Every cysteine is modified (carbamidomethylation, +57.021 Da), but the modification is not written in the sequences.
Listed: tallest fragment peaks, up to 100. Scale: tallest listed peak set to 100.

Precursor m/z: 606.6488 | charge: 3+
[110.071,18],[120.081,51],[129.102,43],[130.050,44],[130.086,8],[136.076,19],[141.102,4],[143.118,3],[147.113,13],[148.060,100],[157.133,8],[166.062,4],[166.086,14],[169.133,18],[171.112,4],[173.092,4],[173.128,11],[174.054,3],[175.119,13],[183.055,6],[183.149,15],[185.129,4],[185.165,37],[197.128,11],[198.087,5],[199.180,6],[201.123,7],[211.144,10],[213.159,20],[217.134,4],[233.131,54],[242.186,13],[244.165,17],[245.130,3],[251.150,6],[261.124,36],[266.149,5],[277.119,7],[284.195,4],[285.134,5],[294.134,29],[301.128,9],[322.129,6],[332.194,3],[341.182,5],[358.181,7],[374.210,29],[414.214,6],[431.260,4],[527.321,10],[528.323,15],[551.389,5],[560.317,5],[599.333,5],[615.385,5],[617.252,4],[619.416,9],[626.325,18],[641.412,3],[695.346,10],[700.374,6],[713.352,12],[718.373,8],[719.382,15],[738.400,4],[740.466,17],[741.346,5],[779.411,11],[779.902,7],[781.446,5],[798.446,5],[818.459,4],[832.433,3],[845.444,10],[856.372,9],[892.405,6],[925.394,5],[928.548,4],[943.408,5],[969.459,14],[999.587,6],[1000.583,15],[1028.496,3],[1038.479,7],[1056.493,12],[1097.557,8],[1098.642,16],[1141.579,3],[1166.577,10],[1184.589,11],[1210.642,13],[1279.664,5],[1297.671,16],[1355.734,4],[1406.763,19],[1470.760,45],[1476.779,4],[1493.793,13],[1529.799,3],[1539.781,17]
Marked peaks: 130.05 y1-H2O | 148.06 y1 | 197.13 b2-CH4SO | 233.13 a2 | 261.12 b2 | 374.21 b3 | 551.39 b5-CH4SO | 615.39 b5 | 781.45 b7-CH4SO | 845.44 b7 | 1355.73 b12 | 1406.76 b13-CH4SO | 1470.76 b13 | 1493.79 b14-CH4SO | 1539.78 b14-H2O
Sequences that fit:
1. M(ox)ILKIDDVRSPADSIE: 0.99
Share of listed intensity explained: 32%
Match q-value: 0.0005
Source protein: T-complex protein 1 subunit epsilon (LOC118279920, A0A9R0F2X2)
Organism: Spodoptera frugiperda
Neutral mass: 1816.925 Da
Order not shown by the fragments: M1-I2, K4-I5, V8-A12, S14-I15

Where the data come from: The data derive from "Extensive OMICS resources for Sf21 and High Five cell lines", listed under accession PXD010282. Species in the dataset: Spodoptera frugiperda and Trichoplusia ni. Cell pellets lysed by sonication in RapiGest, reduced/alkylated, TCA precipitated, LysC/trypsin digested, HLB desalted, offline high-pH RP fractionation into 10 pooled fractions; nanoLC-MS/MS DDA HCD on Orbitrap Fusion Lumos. Recorded for this sample: strain: Sf21; material: cells; extract: tryptic peptides, high pH reversed-phase prefractionated; method: MaxQuant Andromeda peak list, HCD FTMS. Digestion was done with trypsin. Where isotope peaks gave a fragment's charge, it was converted to its singly charged m/z.